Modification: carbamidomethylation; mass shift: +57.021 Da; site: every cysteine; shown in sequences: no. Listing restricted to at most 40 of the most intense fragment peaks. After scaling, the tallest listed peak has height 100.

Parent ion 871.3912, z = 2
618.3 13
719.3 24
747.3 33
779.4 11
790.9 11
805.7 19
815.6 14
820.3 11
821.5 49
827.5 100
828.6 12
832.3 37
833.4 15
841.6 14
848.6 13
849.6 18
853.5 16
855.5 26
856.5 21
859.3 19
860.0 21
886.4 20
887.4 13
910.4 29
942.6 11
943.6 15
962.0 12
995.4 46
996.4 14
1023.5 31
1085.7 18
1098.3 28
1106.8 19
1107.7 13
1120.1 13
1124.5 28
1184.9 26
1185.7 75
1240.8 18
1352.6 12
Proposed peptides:
- ELM(ox)DDVLYEEVEEL - 0.90
Modifications: oxidation on M3
Calculated mass: 1740.7652 Da
Precursor error: +1.5 ppm
Explained intensity: 30%
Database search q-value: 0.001
Protein match: FRAS1-related extracellular matrix protein 2 (FREM2, Q5SZK8)
Residues: 2202-2215
Peak identities: 618.3: y5+, 719.3: b6+, 747.3: y6+, 832.3: b7+, 833.4: b7+ 13C, 910.4: y7+, 995.4: b8+, 996.4: b8+ 13C, 1023.5: y8+, 1124.5: b9+, 1352.6: b11+ or y11+

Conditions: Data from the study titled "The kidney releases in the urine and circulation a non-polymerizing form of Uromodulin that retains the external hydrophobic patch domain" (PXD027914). The sample derives from Homo sapiens. Experimental condition: method: Orbitrap Fusion Lumos, chymotrypsin digest, CID. Protease: chymotrypsin. Fragmented by CID. MS2 resolution: low (0.5 m/z tolerance).